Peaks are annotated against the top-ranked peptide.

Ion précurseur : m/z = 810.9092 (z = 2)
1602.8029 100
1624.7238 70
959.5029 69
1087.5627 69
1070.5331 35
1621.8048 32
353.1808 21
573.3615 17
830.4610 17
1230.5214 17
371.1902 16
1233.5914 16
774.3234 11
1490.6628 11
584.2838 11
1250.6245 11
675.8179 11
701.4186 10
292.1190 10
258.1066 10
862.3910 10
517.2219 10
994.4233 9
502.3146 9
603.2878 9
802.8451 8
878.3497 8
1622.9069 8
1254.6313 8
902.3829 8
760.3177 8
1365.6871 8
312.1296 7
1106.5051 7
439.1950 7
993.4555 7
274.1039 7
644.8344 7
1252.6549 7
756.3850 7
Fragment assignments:
y5: 573.3615
y6: 701.4186
y7: 830.4610
y8: 959.5029
y9: 1087.5627
y10: 1250.6245
b2: 258.1066
b3: 371.1902
y9-NH3: 1070.5331
y10-NH3: 1233.5914
b3-H2O: 353.1808
b6-NH3: 774.3234
b7-H2O: 902.3829
b10-H2O: 1230.5214
Leading candidate: QELYQEEQAEIIK
Chance of being right: 99%
Alternative assignments: none close
Modified residues: none; Backbone bonds with an ion: 7 of 12; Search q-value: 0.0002; From protein: Meiosis-specific nuclear structural protein 1 (Mns1, Q61884); Protein's organism: Mus musculus; Precursor neutral mass: 1619.804 Da

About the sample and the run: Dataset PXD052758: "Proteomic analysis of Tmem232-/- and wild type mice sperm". This sample is of Mus musculus origin. The sample: material: sperm from caudal epididymis; time: 8 weeks old; multiplexed genotypes: Tmem232 knockout and wild type. Digestion of the proteins employed trypsin. The mass spectrometer used for acquisition was timsTOF Pro. These are deconvoluted peaks, so an ion of higher charge, the precursor included, can appear at its 1+ m/z.